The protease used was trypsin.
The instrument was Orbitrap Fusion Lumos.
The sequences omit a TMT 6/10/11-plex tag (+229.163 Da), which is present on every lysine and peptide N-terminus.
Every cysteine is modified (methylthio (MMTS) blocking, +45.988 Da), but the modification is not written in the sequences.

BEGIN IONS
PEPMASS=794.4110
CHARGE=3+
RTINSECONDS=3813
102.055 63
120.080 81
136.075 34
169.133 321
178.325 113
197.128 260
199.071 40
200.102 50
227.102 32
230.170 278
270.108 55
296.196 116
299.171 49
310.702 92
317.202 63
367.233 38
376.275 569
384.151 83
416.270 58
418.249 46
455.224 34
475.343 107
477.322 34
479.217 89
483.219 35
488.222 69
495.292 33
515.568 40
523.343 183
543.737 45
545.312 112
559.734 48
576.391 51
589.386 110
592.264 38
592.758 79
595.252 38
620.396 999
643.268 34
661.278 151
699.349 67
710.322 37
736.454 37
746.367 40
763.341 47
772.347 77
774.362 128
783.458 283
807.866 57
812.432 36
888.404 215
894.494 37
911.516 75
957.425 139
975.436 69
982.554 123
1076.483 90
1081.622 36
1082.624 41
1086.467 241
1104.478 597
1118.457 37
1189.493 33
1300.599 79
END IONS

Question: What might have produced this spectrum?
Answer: STY[Phospho]LNSEPVVAQYPFK
Estimated confidence: 99%

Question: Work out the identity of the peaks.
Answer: 376.275 [y1], 523.343 [y2], 620.396 [y3], 310.702 [y3++], 783.458 [y4], 911.516 [y5], 982.554 [y6], 1081.622 [y7], 317.202 [b1], 418.249 [b2], 661.278 [b3], 774.362 [b4], 888.404 [b5], 975.436 [b6], 1104.478 [b7], 1300.599 [b9], 894.494 [y5-NH3], 643.268 [b3-H2O], 957.425 [b6-H2O], 1086.467 [b7-H2O], 746.367 [a4], 1076.483 [a7], 169.133 [PV-CO internal], 197.128 [PV internal], 200.102 [AQ internal], 227.102 [EP internal], 296.196 [PVV internal], 299.171 [VAQ internal], 367.233 [PVVA internal], 495.292 [PVVAQ internal], 102.055 [imm. E], 120.080 [imm. F], 136.075 [imm. Y], 230.170 [cleaved tag], 1082.624 [y7 isotope]

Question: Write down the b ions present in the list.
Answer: b1, b2, b3, b4, b5, b6, b7 and b9.